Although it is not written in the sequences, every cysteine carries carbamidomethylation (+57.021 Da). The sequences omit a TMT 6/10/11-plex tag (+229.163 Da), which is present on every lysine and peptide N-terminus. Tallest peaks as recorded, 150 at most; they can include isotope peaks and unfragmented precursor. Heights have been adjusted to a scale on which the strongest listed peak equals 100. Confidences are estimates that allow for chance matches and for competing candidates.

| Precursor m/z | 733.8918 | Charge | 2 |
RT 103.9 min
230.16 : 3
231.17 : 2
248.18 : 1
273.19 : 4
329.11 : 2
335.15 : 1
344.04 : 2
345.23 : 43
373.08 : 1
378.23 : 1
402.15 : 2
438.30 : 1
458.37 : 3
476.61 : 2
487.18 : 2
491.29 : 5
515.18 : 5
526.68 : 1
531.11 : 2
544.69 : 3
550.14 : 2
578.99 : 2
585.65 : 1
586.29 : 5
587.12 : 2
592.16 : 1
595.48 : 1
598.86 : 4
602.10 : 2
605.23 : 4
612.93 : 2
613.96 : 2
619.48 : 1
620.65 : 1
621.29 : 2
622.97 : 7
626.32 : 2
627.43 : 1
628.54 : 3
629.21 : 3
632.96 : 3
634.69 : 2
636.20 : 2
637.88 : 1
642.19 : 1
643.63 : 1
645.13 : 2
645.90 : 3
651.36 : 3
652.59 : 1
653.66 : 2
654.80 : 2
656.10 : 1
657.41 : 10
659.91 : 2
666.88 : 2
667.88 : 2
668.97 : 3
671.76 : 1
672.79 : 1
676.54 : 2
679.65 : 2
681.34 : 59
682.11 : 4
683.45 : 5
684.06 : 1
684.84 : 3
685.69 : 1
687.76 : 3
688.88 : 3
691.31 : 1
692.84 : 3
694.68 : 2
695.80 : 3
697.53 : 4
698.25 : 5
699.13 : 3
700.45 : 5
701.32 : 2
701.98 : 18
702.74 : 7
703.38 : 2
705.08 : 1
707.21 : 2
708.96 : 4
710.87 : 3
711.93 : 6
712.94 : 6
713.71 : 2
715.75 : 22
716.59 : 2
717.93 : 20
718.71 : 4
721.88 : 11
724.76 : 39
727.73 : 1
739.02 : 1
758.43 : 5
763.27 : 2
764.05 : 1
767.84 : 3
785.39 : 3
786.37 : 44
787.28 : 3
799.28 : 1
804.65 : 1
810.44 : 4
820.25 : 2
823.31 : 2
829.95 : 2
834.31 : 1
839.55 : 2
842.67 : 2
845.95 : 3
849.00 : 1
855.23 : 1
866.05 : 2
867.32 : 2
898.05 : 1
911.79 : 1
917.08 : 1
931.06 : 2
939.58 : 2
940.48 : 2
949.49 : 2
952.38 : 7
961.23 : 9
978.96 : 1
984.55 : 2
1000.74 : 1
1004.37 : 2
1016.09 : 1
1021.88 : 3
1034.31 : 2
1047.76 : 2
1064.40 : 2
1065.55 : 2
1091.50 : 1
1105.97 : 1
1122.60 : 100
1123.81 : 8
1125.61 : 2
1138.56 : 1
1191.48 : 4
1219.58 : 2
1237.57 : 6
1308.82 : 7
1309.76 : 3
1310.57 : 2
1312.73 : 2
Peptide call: N[Deamidated]GLAAEPGPTGPR
ID confidence: strong, 95%
Modified residues: deamidation on N1
Molecular formula: C60[13C]4H104N17[15N]O21
Precursor mass error: -2.6 ppm
Bonds covered: 7 of 12
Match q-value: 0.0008
Protein: Sphingosine-1-phosphate phosphatase 1 (Sgpp1, Q99P55)
Species: Rattus norvegicus
Precursor neutral mass: 1465.769 Da
What each peak is: 1122.60 y12, 681.34 y7, 786.37 b6, 345.23 b1, 724.76 precursor-H2O++, 657.41 b5, 952.38 y10, 515.18 b3, 586.29 b4, 810.44 y8, 787.28 b6 13C, 940.48 b8, 487.18 a3, 587.12 b4 13C, 329.11 y3

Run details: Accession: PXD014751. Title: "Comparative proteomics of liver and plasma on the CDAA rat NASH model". The sample originates from Rattus norvegicus. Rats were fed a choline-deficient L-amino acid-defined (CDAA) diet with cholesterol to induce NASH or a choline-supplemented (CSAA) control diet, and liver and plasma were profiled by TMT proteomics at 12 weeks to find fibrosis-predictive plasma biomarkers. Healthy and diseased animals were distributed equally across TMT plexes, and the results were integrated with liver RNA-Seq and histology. Recorded for this sample: strain: Han Wistar (RjHan:WI); time: 12 weeks on diet; diet: CDAA and CSAA animals mixed in one TMT plex. The enzyme used for digestion was trypsin. Which instrument and fragmentation? Orbitrap Fusion Lumos and CID. The fragment scans are low resolution (about ±0.5 m/z).